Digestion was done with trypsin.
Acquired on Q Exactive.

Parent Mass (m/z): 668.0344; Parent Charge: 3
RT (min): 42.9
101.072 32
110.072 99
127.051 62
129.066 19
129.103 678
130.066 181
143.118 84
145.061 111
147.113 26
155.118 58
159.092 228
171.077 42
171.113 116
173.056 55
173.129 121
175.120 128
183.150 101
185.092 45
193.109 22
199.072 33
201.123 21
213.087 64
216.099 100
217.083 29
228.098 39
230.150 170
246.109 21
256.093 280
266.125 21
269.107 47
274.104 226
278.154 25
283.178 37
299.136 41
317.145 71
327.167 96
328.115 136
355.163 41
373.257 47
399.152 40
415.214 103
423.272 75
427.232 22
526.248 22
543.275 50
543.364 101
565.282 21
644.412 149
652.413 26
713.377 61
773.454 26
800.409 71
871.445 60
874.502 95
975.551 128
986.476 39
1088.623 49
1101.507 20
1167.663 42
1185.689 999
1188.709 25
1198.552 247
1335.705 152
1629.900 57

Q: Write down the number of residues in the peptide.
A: A total of 20 residues.

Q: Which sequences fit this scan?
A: {"GDTVSGATKPITTETGLVVR": 0.99}

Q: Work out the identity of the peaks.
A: 175.120 = y1; 373.257 = y3; 543.364 = y5; 644.412 = y6; 773.454 = y7; 874.502 = y8; 975.551 = y9; 1185.689 = y11; 173.056 = b2; 274.104 = b3; 256.093 = b3-H2O; 355.163 = b4-H2O; 145.061 = a2; 246.109 = a3; 216.099 = internal SGA; 317.145 = internal SGAT

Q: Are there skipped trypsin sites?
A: Count: 0.

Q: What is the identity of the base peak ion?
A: m/z 1185.689 represents y11, namely the last 11 residues (PITTETGLVVR), charge 1+.

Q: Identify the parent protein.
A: Elongation factor P (efp, A0AA87NMJ5, Treponema medium), residues 142 to 161.